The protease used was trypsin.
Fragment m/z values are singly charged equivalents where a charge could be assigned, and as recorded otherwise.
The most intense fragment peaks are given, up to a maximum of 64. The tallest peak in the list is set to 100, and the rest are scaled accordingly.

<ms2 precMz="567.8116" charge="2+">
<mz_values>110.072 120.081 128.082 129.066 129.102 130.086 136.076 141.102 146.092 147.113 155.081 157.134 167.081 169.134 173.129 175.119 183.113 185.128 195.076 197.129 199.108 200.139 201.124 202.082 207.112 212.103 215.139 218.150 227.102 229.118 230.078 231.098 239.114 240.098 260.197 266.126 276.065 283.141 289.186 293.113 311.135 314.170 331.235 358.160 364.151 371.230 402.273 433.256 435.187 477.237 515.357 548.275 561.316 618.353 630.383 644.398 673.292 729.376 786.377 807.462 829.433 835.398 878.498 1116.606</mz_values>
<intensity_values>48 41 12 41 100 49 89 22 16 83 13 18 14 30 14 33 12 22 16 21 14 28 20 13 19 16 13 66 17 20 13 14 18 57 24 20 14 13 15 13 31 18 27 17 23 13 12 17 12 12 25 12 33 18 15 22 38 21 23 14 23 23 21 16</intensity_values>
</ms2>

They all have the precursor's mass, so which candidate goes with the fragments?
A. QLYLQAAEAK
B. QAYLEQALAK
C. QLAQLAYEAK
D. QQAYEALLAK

The peptide is QQAYEALLAK (D). Tally of matched b and y ions: 2 for A, 4 for B, 2 for C and 7 for D.

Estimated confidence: 0.99
Peaks accounted for: 147.113 y1 | 218.150 y2 | 331.235 y3 | 515.357 y5 | 644.398 y6 | 807.462 y7 | 878.498 y8 | 129.102 y1-H2O | 130.086 y1-NH3 | 200.139 y2-H2O | 201.124 y2-NH3 | 239.114 b2-H2O | 240.098 b2-NH3 | 311.135 b3-NH3 | 673.292 b6-H2O | 786.377 b7-H2O | 314.170 int. EAL | 364.151 int. AYE | 435.187 int. AYEA | 477.237 int. YEAL | 136.076 imm(Y)